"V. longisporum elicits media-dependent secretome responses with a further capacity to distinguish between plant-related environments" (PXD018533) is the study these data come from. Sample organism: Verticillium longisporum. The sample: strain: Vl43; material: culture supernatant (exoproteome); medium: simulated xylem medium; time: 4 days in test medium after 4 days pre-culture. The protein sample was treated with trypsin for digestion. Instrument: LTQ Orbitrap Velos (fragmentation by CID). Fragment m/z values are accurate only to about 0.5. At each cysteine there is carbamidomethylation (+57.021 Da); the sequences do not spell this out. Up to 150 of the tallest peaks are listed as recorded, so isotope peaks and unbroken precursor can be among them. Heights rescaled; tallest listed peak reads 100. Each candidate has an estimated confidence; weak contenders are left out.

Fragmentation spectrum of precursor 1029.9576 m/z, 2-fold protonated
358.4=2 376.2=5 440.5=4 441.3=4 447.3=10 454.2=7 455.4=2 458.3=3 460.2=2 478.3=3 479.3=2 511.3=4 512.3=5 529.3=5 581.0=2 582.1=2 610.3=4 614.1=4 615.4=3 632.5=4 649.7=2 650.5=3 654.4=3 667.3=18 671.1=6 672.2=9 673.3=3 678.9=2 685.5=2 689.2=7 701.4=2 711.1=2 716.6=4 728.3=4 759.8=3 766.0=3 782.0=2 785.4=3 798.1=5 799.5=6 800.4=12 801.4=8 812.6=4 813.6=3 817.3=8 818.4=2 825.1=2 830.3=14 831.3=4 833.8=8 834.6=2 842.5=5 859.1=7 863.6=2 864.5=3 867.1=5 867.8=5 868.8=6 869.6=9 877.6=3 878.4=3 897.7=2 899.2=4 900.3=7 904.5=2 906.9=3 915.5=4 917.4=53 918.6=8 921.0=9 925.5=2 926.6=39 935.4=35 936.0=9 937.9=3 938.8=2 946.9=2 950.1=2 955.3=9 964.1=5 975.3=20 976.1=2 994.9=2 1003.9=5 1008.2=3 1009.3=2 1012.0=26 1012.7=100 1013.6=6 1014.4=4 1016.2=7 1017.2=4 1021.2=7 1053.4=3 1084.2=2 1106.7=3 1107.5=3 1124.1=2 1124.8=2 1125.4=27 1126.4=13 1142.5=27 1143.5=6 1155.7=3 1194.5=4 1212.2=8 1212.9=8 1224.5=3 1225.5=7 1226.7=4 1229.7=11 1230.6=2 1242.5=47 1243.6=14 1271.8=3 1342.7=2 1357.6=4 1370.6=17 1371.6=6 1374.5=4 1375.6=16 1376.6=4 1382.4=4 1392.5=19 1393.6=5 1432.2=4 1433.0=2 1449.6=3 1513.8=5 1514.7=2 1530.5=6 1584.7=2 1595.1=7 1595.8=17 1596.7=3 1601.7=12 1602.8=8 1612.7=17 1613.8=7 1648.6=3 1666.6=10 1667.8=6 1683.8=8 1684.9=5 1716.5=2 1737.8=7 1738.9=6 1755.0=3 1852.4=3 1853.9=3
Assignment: QTLDACKPEVSYGYAADGN
Probability: 99%
Molecular formula: C87H131N23O33S | Monoisotopic mass: 2057.9000 Da | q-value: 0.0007 | Termini: one end was not made by the enzyme
Fragment annotation:
y4: 376.2
y5: 447.3
b4: 458.3
b5-H2O: 511.3
b5-NH3: 512.3
b5: 529.3
y6: 610.3
y7: 667.3
b6-NH3: 672.2
b6-NH3 isotope: 673.3
b6: 689.2
b7-H2O: 799.5
b7-NH3: 800.4
b7-NH3 isotope: 801.4
b7: 817.3
b7 isotope: 818.4
y8: 830.3
y8 isotope: 831.3
y9: 917.4
y9 isotope: 918.6
b17-H2O^2+: 926.6
b17^2+: 935.4
b10-NH3: 1125.4
b10-NH3 isotope: 1126.4
b10: 1142.5
b10 isotope: 1143.5
y12-H2O: 1224.5
y12-NH3: 1225.5
b11: 1229.7
b11 isotope: 1230.6
y12: 1242.5
y12 isotope: 1243.6
y13: 1370.6
y13 isotope: 1371.6
b12-NH3: 1375.6
b12-NH3 isotope: 1376.6
b12: 1392.5
b12 isotope: 1393.6
b13: 1449.6
b14-NH3: 1595.8
b14-NH3 isotope: 1596.7
y15: 1601.7
y15 isotope: 1602.8
b14: 1612.7
b14 isotope: 1613.8
b15-NH3: 1666.6
b15: 1683.8
b15 isotope: 1684.9
b16-NH3: 1737.8
b16-NH3 isotope: 1738.9